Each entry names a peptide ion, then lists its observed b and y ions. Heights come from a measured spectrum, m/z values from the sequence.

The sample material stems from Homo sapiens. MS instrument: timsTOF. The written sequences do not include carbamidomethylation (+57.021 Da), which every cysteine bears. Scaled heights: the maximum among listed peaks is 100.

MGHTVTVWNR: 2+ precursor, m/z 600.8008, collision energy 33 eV
<pre>
[289.162, 61] "y2"
[326.128, 79] "b3"
[475.241, 78] "y3"
[526.244, 57] "b5"
[574.310, 94] "y4"
[627.292, 100] "b6"
[675.357, 81] "y5"
[726.360, 48] "b7"
[774.426, 73] "y6"
[875.473, 68] "y7"
</pre>

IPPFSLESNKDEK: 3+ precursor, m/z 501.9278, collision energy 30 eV
<pre>
[276.155, 34] "y2"
[391.182, 44] "y3"
[455.265, 37] "b4"
[519.277, 62] "y4"
[525.259, 75] "y9^2"
[542.297, 61] "b5"
[598.793, 65] "y10^2"
[647.320, 100] "y11^2"
[679.335, 22] "b12^2"
[695.846, 92] "y12^2"
[720.352, 33] "y6"
[849.395, 11] "y7"
[962.479, 32] "y8"
[1049.511, 21] "y9"
</pre>

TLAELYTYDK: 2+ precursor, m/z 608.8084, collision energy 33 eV
<pre>
[526.251, 55] "y4"
[689.314, 100] "y5"
[802.398, 41] "y6"
[931.441, 14] "y7"
[955.477, 55] "b8"
[1002.478, 32] "y8"
</pre>

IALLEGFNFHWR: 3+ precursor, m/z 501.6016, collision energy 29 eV
<pre>
[298.213, 90] "b3"
[361.198, 94] "y2"
[380.188, 98] "y5^2"
[453.722, 74] "y6^2"
[482.233, 84] "y7^2"
[498.257, 63] "y3"
[546.754, 100] "y8^2"
[645.326, 54] "y4"
[659.838, 71] "y10^2"
[759.369, 66] "y5"
[963.458, 60] "y7"
[1092.501, 40] "y8"
</pre>

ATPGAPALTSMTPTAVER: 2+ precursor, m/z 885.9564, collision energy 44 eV
<pre>
[327.166, 84] "b4"
[398.203, 85] "b5"
[474.267, 79] "y4"
[495.256, 44] "b6"
[566.293, 100] "b7"
[672.367, 56] "y6"
[679.377, 47] "b8"
[773.415, 43] "y7"
[780.425, 86] "b9"
[904.456, 25] "y8"
[991.488, 55] "y9"
[1092.535, 90] "y10"
[1196.598, 19] "b13"
[1276.657, 71] "y12"
[1368.683, 45] "b15"
[1373.709, 45] "y13"
[1501.768, 49] "y15"
[1598.821, 8] "y16"
</pre>

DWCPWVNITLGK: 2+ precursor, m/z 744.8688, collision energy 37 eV
<pre>
[302.114, 100] "b2"
[418.266, 71] "y4"
[462.144, 52] "b3"
[531.350, 39] "y5"
[645.393, 63] "y6"
[744.461, 54] "y7"
[844.345, 40] "b6"
[930.541, 69] "y8"
[1027.594, 76] "y9"
[1071.472, 41] "b8"
[1187.624, 20] "y10"
</pre>

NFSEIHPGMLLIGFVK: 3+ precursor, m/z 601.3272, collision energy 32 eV
<pre>
[246.181, 42] "y2"
[262.119, 21] "b2"
[393.250, 45] "y3"
[450.271, 27] "y4"
[563.355, 26] "y5"
[606.352, 74] "y11^2"
[662.894, 41] "y12^2"
[676.439, 24] "y6"
[727.415, 32] "y13^2"
[770.931, 100] "y14^2"
[789.523, 34] "y7"
[844.466, 63] "y15^2"
[920.564, 27] "y8"
[977.585, 19] "y9"
[1074.638, 31] "y10"
[1211.697, 21] "y11"
</pre>

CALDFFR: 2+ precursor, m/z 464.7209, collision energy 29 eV
<pre>
[232.075, 18] "b2"
[322.187, 19] "y2"
[345.159, 11] "b3"
[460.186, 10] "b4"
[469.256, 52] "y3"
[584.283, 51] "y4"
[607.254, 18] "b5"
[697.367, 100] "y5"
[768.404, 37] "y6"
</pre>

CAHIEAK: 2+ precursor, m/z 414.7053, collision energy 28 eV
<pre>
[347.193, 63] "y3"
[369.134, 100] "b3"
[460.277, 67] "y4"
[482.218, 57] "b4"
[597.336, 59] "y5"
[611.261, 91] "b5"
[668.373, 53] "y6"
</pre>

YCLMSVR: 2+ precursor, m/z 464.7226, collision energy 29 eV
<pre>
[274.187, 19] "y2"
[324.101, 30] "b2"
[361.219, 42] "y3"
[492.260, 54] "y4"
[605.344, 100] "y5"
[765.375, 36] "y6"
</pre>

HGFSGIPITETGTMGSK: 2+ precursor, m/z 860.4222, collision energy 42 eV
<pre>
[342.156, 32] "b3"
[486.210, 49] "b5"
[523.254, 73] "y5"
[580.276, 57] "y6"
[599.294, 100] "b6"
[1121.551, 53] "y11"
[1140.568, 33] "b11"
[1291.656, 29] "y13"
[1378.688, 53] "y14"
</pre>

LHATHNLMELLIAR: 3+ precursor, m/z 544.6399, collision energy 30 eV
<pre>
[251.150, 77] "b2"
[322.187, 52] "b3"
[337.672, 100] "b6^2"
[359.240, 54] "y3"
[459.734, 67] "b8^2"
[472.324, 49] "y4"
[524.256, 63] "b9^2"
[580.798, 7] "b10^2"
[585.408, 63] "y5"
[605.342, 64] "y10^2"
[674.337, 16] "b6"
[691.385, 46] "y12^2"
[714.451, 92] "y6"
[787.421, 85] "b7"
[845.491, 100] "y7"
[958.575, 14] "y8"
[1072.618, 54] "y9"
</pre>

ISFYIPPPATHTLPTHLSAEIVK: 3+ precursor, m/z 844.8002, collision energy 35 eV
<pre>
[348.192, 52] "b3"
[448.764, 36] "y8^2"
[511.255, 100] "b4"
[624.339, 87] "b5"
[646.377, 18] "y6"
[723.409, 19] "y13^2"
[759.461, 29] "y7"
[857.978, 37] "y16^2"
[887.470, 20] "b16^2"
[906.504, 18] "y17^2"
[955.031, 74] "y18^2"
[987.528, 19] "b18^2"
[1011.573, 27] "y19^2"
[1093.104, 27] "y20^2"
[1094.620, 19] "y10"
</pre>